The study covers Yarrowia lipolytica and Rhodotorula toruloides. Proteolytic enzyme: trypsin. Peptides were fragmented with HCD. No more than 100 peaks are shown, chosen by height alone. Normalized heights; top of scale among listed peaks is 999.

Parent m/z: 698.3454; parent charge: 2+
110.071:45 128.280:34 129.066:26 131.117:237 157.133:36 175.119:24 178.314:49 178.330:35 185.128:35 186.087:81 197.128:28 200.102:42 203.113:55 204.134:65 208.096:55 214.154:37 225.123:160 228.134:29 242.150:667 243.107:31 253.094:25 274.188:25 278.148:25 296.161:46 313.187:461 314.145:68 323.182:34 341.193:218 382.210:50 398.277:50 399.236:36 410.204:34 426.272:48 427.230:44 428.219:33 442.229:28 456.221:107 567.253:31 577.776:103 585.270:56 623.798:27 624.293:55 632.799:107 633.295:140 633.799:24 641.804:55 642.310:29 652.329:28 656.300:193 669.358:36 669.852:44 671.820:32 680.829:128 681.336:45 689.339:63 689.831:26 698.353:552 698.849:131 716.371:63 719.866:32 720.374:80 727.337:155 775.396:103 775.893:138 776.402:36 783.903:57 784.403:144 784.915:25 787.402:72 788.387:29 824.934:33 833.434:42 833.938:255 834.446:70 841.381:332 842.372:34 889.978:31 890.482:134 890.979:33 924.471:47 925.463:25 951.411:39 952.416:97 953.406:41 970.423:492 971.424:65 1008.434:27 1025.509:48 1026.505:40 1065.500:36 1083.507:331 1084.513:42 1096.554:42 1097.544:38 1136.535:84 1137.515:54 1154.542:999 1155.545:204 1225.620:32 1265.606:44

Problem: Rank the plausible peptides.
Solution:
1. LQALENAAEDHGK [confident, 99%]

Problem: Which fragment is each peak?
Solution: 1154.54 y11, 242.15 b2, 970.42 y9, 313.19 b3, 841.38 y8, 1083.51 y10, 341.19 y3, 1155.55 y11 isotope, 656.30 y6, 225.12 b2-NH3, 727.34 y7, 633.30 y12-NH3++, 632.80 y12-H2O++, 456.22 y4, 577.78 y11++, 952.42 y9-H2O, 1136.54 y11-H2O, 186.09 int(NA), 971.42 y9 isotope, 204.13 y2, 689.34 parent-H2O++, 641.80 y12++, 1137.52 y11-NH3, 398.28 a4, 426.27 b4, 296.16 b3-NH3, 110.07 imm H, 1084.51 y10 isotope, 200.10 int(QA), 214.15 a2, 669.36 b6, 157.13 int(AL-CO), 1065.50 y10-H2O, 185.13 int(AL), 323.18 y3-H2O, 567.25 y5-H2O, 642.31 y12++ isotope, 652.33 b6-NH3, 442.23 int(QALE), 689.83 parent-NH3++, 253.09 int(DH), 633.80 y12-NH3++ isotope